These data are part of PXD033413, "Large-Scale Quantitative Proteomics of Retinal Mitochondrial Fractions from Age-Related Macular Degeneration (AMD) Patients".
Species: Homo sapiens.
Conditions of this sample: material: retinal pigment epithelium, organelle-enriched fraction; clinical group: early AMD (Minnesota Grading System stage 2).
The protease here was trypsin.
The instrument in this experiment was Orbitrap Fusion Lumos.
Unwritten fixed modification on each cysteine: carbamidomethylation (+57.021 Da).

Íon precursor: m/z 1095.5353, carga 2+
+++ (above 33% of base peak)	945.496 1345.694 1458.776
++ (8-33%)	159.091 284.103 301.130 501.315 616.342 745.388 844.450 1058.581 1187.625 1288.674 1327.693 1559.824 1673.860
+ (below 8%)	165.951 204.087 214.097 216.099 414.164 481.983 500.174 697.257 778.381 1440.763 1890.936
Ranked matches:
  WNTDNTLGTEITVEDQLAR(+14.02) - leaning
  WNTDNTLGTEITVED(+14.02)QLAR - doubtful
Too few site-determining ions to place the modification firmly.
Protein: Non-selective voltage-gated ion channel VDAC1 (VDAC1, P21796)
Neutral mass: 2189.056 Da
Assignments (best match): 501.315 is y4; 616.342 is y5; 745.388 is y6; 844.450 is y7; 945.496 is y8; 1058.581 is y9; 1187.625 is y10; 1288.674 is y11; 1345.694 is y12; 1458.776 is y13; 1559.824 is y14; 1673.860 is y15; 301.130 is b2; 1327.693 is y12-H2O; 1440.763 is y13-H2O; 284.103 is b2-NH3; 500.174 is b4-NH3; 216.099 is int(NT); 159.091 is immonium W